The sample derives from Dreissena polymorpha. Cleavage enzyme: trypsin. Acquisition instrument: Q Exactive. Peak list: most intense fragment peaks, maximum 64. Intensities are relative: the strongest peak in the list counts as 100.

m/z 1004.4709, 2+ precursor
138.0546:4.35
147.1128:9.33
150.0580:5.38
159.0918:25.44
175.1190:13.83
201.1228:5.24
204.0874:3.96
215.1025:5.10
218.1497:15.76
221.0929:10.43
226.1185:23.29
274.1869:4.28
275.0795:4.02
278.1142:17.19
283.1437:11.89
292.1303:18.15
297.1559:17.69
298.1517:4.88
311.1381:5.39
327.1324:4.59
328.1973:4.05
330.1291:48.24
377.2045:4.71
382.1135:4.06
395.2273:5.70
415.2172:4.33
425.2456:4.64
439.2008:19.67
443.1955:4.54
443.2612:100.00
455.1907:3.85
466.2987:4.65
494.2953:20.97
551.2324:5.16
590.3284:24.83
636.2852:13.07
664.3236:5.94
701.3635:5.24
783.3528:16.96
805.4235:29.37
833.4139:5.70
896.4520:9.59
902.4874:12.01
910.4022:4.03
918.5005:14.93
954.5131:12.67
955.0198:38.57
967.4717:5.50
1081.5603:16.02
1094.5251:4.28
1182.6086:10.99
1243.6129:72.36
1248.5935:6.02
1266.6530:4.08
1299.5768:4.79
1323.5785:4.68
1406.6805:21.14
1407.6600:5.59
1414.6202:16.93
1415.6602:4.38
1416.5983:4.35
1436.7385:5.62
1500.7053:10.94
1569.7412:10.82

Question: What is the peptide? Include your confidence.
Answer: FYQYYPEDMQQQIVR (very high)

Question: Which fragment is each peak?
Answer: 175.12 -> y1, 274.19 -> y2, 283.14 -> a2, 311.14 -> b2, 439.20 -> b3, 455.19 -> YQY internal, 902.49 -> y7, 1243.61 -> y10, 1406.68 -> y11, 1569.74 -> y12
Probable co-eluting peptide: VDDLSM(+15.99)M(+15.99)TYLSQFPQAK, 2+, precursor 1003.46. Ions: 147.11 -> y1, 215.10 -> b2, 218.15 -> y2, 330.13 -> b3, 443.26 -> y4, 590.33 -> y5, 805.42 -> y7, 918.50 -> y8, 1416.60 -> b12